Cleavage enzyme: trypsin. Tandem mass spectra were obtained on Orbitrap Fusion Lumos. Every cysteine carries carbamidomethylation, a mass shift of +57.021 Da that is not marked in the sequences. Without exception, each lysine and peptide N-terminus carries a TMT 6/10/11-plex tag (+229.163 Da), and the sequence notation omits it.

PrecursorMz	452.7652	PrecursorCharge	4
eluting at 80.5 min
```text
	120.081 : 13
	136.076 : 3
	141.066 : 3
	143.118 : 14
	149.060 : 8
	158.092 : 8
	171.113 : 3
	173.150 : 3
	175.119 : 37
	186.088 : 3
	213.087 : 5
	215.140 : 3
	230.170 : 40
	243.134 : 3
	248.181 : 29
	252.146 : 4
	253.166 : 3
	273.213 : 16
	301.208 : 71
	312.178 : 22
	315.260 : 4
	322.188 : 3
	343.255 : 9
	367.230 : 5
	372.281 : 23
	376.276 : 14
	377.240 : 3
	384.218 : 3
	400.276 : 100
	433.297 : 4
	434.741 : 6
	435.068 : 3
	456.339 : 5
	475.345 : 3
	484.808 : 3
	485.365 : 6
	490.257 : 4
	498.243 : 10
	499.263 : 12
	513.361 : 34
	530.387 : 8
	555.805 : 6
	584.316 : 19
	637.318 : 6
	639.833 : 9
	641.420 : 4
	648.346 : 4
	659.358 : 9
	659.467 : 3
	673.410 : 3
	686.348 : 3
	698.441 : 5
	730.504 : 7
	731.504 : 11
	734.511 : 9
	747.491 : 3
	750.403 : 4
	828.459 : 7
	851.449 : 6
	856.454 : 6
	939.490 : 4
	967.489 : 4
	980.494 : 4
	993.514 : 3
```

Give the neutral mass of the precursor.
1807.032 Da. Working: subtract the proton mass 1.00728 from the m/z, then multiply by 4.

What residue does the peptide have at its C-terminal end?
R (arginine).

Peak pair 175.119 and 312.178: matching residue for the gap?
Peak-to-peak difference 137.059; matches histidine (H), residue mass 137.059.

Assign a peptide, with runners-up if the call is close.
AVIQGLETLRGEHR, probability 99%

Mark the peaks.
143.12,int(GL-28)
158.09,y1-17
171.11,int(GL)
175.12,y1
186.09,int(QG)
215.14,int(TL)
230.17,intact tag
243.13,int(LE)
273.21,a1
301.21,b1
312.18,y2
372.28,a2
384.22,y6^2
400.28,b2
434.74,y7^2
485.37,a3
490.26,y8-18^2
498.24,y4
499.26,y8^2
513.36,b3
555.81,y9^2
584.32,y10^2
637.32,y5-17
639.83,y11-17^2
641.42,b4
648.35,y11^2
698.44,b5
750.40,y6-17
851.45,y7-17
980.49,y8-17

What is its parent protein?
Kinesin light chain 2 (Klc2, O88448), residues 23 to 36.